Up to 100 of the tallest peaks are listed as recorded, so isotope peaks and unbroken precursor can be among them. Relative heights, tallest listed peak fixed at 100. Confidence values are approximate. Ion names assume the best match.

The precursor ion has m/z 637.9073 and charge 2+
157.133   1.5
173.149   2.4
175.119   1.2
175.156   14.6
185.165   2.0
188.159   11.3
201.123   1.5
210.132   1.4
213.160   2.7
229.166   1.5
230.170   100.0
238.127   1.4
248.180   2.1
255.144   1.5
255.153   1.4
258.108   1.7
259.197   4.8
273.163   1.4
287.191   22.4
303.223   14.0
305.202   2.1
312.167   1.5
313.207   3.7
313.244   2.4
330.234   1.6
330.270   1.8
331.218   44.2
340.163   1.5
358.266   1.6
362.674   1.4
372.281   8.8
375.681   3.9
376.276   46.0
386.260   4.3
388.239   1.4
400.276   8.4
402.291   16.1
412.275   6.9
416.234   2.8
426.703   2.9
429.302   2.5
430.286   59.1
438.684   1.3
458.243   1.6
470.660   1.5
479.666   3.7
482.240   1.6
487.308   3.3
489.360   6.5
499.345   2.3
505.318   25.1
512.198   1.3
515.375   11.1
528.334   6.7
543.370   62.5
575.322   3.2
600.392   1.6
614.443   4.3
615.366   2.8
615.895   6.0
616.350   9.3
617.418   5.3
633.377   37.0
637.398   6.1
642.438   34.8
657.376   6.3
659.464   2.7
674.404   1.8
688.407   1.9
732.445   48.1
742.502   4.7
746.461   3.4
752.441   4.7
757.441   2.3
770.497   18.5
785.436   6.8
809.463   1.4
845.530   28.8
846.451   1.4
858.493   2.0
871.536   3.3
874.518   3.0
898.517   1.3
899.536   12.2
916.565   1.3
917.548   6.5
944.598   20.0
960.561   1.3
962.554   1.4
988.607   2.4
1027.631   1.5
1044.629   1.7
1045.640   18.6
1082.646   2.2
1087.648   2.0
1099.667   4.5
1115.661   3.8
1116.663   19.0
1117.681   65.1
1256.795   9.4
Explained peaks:
376.276 → y1 +K(tmt)
505.318 → y2 +E
633.377 → y3 +Q
732.445 → y4 +V
845.530 → y5 +I
944.598 → y6 +V
331.218 → b1 +(tmt)-T
430.286 → b2 +V
543.370 → b3 +I
642.438 → b4 +V
770.497 → b5 +Q
899.536 → b6 +E
358.266 → y1-H2O
487.308 → y2-H2O
615.366 → y3-H2O
616.350 → y3-NH3
412.275 → b2-H2O
303.223 → a1
402.291 → a2
515.375 → a3
614.443 → a4
742.502 → a5
185.165 → VI-CO internal
213.160 → VI internal
258.108 → QE internal
230.170 → whole tag
Sequence: (tmt)-TVIVQEK(tmt) [99%]
Elemental formula: C52[13C]8H105N11[15N]2O16 | Precursor mass error: -0.9 ppm | Bonds covered: 6 of 6 | Protein: Low-density lipoprotein receptor-related protein 2 (Lrp2, A2ARV4) | Residues: 1591-1597

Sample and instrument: Sample from Mus musculus. The peptides result from digestion with trypsin. MS/MS acquired on Orbitrap Fusion Lumos.